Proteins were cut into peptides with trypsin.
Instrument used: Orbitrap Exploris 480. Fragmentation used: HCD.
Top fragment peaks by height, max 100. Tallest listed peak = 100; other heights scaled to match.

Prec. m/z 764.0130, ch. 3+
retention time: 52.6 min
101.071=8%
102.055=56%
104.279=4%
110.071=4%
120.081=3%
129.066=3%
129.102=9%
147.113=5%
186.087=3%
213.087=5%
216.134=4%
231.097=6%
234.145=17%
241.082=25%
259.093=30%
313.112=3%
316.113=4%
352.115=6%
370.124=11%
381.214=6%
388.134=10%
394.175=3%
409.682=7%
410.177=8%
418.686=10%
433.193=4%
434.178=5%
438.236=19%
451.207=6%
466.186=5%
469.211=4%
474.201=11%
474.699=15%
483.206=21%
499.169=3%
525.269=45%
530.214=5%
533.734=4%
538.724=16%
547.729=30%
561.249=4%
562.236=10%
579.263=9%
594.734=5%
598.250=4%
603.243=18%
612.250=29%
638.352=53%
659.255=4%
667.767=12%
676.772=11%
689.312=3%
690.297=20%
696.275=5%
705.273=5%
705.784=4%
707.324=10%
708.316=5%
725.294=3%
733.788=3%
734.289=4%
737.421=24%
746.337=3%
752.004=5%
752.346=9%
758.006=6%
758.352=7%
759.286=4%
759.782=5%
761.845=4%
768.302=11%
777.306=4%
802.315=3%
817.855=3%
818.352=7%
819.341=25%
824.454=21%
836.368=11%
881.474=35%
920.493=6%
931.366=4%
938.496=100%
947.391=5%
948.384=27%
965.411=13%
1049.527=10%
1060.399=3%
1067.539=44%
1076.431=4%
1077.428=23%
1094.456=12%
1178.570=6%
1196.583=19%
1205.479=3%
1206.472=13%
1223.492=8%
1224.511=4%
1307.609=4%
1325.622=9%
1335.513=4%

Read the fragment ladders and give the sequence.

With m/z 764.0130 and charge 3+, the precursor has a neutral mass of 2289.017 Da.

y series, read from the C-terminus, starting from water plus a proton (19.018):
y1 147.113: +128.095 = K
y2 234.145: +87.032 = S
y3 381.214: +147.069 = F
y4 438.236: +57.022 = G
y5 525.269: +87.033 = S
y6 638.352: +113.083 = L/I
y7 737.421: +99.069 = V
y8 824.454: +87.033 = S
y9 881.474: +57.020 = G
y10 938.496: +57.022 = G
y11 1067.539: +129.043 = E
y12 1196.583: +129.044 = E
y13 1325.622: +129.039 = E
From the end of the y ladder to the whole peptide (MH+): 964.40 = a gap (residues unknown)

We read the b series from the N-terminus, starting from a proton (1.007):
b2 186.087: +185.080 = a gap that could be A + N, or G + Q
b4 451.207: +265.120 = a gap that could be H + Q
b5 579.263: +128.056 = Q
b6 707.324: +128.061 = Q
b7 836.368: +129.044 = E
b8 965.411: +129.043 = E
b9 1094.456: +129.045 = E
b10 1223.492: +129.036 = E

So far the sequence reads [185.080 Da][265.120 Da]QQEEEEEGGSVLSGFSK, with masses in place of the unread parts. Any L could be I.

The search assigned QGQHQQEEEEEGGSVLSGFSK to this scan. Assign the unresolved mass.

Gap 185.080 -> QG (185.080)
Gap 265.120 -> QH (265.117)
Whole peptide: calculated 2289.015 Da, measured 2289.017.

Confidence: near certain
Annotation: 938.496 y10, 102.055 E immonium, 638.352 y6, 525.269 y5, 1067.539 y11, 881.474 y9, 547.729 b9^2, 259.093 int EE, 612.250 b10^2, 948.384 b8-NH3, 241.082 int EE-H2O, 819.341 b7-NH3, 737.421 y7, 1077.428 b9-NH3, 483.206 b8^2, 824.454 y8, 690.297 b6-NH3, 1196.583 y12, 438.236 y4, 603.243 b10-H2O^2, 234.145 y2, 538.724 b9-H2O^2, 474.699 b8-NH3^2, 965.411 b8, 1206.472 b10-NH3, 667.767 b11-H2O^2, 1094.456 b9, 676.772 b11^2, 836.368 b7, 370.124 int EEE-H2O, 474.201 b8-H2O^2, 768.302 b14-H2O^2, 418.686 b7^2, 388.134 int EEE, 562.236 b5-NH3, 1049.527 y11-H2O, 707.324 b6, 579.263 b5, 129.102 y1-H2O, 1325.622 y13, 410.177 b7-NH3^2, 101.071 a1, 1223.492 b10, 818.352 b7-H2O, 409.682 b7-H2O^2, 231.097 int EE-CO, 920.493 y10-H2O, 451.207 b4, 381.214 y3, 1178.570 y12-H2O, 758.006 p-H2O^3, 147.113 y1, 947.391 b8-H2O, 434.178 b4-NH3, 696.275 b12-H2O^2, 777.306 b14^2, 1335.513 b11-NH3, 110.071 H immonium, 1076.431 b9-H2O, 1307.609 y13-H2O, 316.113 int EEG, 561.249 b5-H2O, 734.289 b13^2 13C, 216.134 y2-H2O, 433.193 b4-H2O, 733.788 b13^2, 689.312 b6-H2O, 120.081 F immonium, 1205.479 b10-H2O, 186.087 b2